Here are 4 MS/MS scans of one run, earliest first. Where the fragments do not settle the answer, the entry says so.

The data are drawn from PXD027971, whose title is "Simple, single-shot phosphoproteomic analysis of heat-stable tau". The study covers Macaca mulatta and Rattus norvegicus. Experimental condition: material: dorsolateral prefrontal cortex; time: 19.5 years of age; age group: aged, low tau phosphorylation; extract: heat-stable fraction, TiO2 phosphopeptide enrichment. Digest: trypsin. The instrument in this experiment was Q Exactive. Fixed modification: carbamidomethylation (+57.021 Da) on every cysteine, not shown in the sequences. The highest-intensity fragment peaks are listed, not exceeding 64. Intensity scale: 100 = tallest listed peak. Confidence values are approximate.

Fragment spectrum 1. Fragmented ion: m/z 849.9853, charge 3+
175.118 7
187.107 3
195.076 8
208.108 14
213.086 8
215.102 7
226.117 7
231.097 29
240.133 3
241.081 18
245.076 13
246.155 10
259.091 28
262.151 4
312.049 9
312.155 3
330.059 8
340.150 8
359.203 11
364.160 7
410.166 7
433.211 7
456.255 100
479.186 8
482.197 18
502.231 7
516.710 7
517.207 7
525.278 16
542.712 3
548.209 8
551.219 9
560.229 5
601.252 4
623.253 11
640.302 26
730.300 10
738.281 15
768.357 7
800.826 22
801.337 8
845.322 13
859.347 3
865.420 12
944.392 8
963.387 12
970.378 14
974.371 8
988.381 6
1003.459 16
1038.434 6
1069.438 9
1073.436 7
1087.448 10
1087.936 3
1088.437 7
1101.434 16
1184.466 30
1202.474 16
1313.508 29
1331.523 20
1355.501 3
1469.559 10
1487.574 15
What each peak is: y(1) +R at 175.118, y(2) +S at 262.151, y(3) +P at 359.203, y(4) +P at 456.255, y(5) +S[Phospho] at 623.253, y(6) +D at 738.281, y(8) +PQ at 963.387, y(8) 2+ at 482.197, b(2) +EE at 259.091, b(8) at 988.381, b(9) +V at 1087.448, b(10) +D at 1202.474, b(11) +E at 1331.523, y(5)-H3PO4 at 525.278, y(6)-H3PO4 at 640.302, y(7)-H3PO4 at 768.357, y(8)-H3PO4 at 865.420, y(8)-H3PO4 2+ at 433.211, y(9)-H3PO4 2+ at 516.710, y(10)-H3PO4 2+ at 560.229, b(2)-H2O at 241.081, b(3)-H2O at 340.150, b(8)-H2O at 970.378, b(9)-H2O at 1069.438, b(10)-H2O at 1184.466, b(11)-H2O at 1313.508, b(13)-H3PO4 at 1487.574, a(2) at 231.097, int. VD-CO at 187.107, int. VD at 215.102, int. PQ at 226.117, int. DE at 245.076, y(9)-H3PO4 2+ iso1 at 517.207
Call: EEVDEDRDVDESS[Phospho]PQDS[Phospho]PPSR - 95%
Chemical formula: C94H148N28O51P2; Share of listed intensity explained: 67%; Bonds covered: 12 of 20; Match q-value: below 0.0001

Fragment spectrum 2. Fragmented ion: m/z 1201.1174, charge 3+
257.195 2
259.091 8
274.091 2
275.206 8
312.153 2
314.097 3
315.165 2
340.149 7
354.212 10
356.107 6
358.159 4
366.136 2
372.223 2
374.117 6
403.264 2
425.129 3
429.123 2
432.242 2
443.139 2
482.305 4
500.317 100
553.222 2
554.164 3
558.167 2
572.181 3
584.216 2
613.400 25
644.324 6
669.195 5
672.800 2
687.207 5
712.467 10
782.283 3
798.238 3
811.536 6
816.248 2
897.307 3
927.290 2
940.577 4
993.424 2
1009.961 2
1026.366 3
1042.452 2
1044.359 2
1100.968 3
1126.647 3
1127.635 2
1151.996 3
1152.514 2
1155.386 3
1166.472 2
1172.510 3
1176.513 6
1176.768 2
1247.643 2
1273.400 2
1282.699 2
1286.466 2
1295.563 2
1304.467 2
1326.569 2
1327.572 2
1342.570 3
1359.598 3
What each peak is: y(2) +KK at 275.206, y(3) +Q at 403.264, y(4) +P at 500.317, y(5) +I at 613.400, y(6) +V at 712.467, y(7) +V at 811.536, y(8) +E at 940.577, y(10) +GE at 1126.647, b(3) +EVE at 358.159, y(2)-H2O at 257.195, y(4)-H2O at 482.305, y(12)-H3PO4 at 1282.699, b(3)-H2O at 340.149, b(5)-H2O at 584.216, b(9)-H3PO4 at 1044.359, int. EE at 259.091, int. PQK at 354.212, int. EED-H2O at 356.107, int. EED at 374.117
Call: EVEEDS[Phospho]EDEEMSEDEEDDSS[Phospho]GEEVVIPQKK - 25%; else EVEEDS[Phospho]EDEEMSEDEEDDS[Phospho]SGEEVVIPQKK - 20%; else EVEEDSEDEEMS[Phospho]EDEEDDSS[Phospho]GEEVVIPQKK - 15%; else EVEEDSEDEEMS[Phospho]EDEEDDS[Phospho]SGEEVVIPQKK - 15%

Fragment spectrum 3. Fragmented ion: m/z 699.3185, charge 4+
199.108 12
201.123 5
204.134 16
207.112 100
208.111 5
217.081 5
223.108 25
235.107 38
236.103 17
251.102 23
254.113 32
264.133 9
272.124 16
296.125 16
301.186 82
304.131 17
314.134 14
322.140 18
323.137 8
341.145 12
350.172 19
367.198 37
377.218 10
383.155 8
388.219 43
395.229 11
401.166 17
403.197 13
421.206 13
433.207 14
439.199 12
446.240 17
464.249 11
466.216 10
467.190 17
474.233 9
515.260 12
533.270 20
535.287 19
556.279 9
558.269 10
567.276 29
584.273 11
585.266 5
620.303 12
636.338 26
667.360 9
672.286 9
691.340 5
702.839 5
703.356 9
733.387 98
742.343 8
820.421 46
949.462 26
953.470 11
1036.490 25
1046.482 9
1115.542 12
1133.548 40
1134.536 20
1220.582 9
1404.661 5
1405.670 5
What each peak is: y(2) +GK at 204.134, y(3) +P at 301.186, y(4) +S at 388.219, y(5) +F at 535.287, y(6) +T at 636.338, y(7) +P at 733.387, y(7) 2+ at 367.198, y(8) +S at 820.421, y(9) +E at 949.462, y(10) +S at 1036.490, y(11) +P at 1133.548, y(11) 2+ at 567.276, y(12) +S at 1220.582, y(14) +PS at 1404.661, y(14) 2+ at 702.839, b(2) +AY at 235.107, b(3) +S at 322.140, b(5) +YV at 584.273, b(7) +AS at 742.343, y(11)-H2O at 1115.542, y(11)-H2O 2+ at 558.269, b(3)-H2O at 304.131, b(4)-H2O at 467.190, a(2) at 207.112, a(5) at 556.279, int. PT at 199.108, int. LS at 201.123, int. SE at 217.081, int. YS-CO at 223.108, int. YS at 251.102, int. SPS-H2O at 254.113, int. SPS at 272.124, int. PSE-H2O at 296.125, int. PSE at 314.134, int. SYV at 350.172, int. PPLS at 395.229, int. SPSE at 401.166, int. SYVA at 421.206, int. SPTF at 433.207, y(14) iso1 at 1405.670
Call: AYSYVASSS[Phospho]PPLSPSSPSESPTFSPGK - 60%; else AYSYVASSSPPLS[Phospho]PSSPSESPTFSPGK - 20%; else AYSYVASS[Phospho]SPPLSPSSPSESPTFSPGK - 15%

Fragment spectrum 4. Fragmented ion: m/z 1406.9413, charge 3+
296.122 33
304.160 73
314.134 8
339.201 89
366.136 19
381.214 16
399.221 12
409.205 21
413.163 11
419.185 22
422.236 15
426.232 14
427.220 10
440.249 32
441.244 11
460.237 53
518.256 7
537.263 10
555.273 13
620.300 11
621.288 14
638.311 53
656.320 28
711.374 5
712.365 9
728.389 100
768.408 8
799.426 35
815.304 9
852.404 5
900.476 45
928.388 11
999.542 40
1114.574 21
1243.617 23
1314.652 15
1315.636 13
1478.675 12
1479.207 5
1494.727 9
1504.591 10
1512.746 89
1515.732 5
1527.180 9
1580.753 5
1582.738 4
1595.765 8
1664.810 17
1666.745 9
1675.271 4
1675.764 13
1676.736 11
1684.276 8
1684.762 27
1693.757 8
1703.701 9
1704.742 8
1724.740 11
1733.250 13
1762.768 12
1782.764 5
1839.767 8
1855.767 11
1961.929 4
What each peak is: y(2) +ER at 304.160, y(3) +D at 419.185, y(4) +V at 518.256, y(6) +PL at 728.389, y(7) +A at 799.426, y(8) +T at 900.476, y(9) +V at 999.542, y(10) +D at 1114.574, y(11) +E at 1243.617, y(12) +A at 1314.652, y(14) +PT at 1512.746, y(15) +T[Phospho] at 1693.757, b(3) +ESP at 314.134, b(4) +L at 427.220, b(5) +Q at 555.273, b(6) +T at 656.320, y(6)-NH3 at 711.374, y(14)-H2O at 1494.727, y(15)-H3PO4 at 1595.765, y(15)-H2O at 1675.764, y(15)-NH3 at 1676.736, y(16)-H2O at 1762.768, y(18)-H2O at 1961.929, y(29)-H3PO4 2+ at 1527.180, y(33)-H3PO4 2+ at 1733.250, b(3)-H2O at 296.122, b(4)-H2O at 409.205, b(5)-H2O at 537.263, b(6)-H2O at 638.311, a(4) at 399.221, int. PLQ at 339.201, int. PAED at 413.163, int. SPLQ at 426.232, int. PLQT at 440.249
Call: ESPLQTPAEDGS[Phospho]EELGSETSDAKST[Phospho]PTAEDVTAPLVDER - 25%; else ESPLQTPAEDGSEELGSETSDAKS[Phospho]T[Phospho]PTAEDVTAPLVDER - 20%; else ESPLQTPAEDGSEELGS[Phospho]ETSDAKST[Phospho]PTAEDVTAPLVDER - 15%; else ESPLQTPAEDGSEELGSETS[Phospho]DAKST[Phospho]PTAEDVTAPLVDER - 10%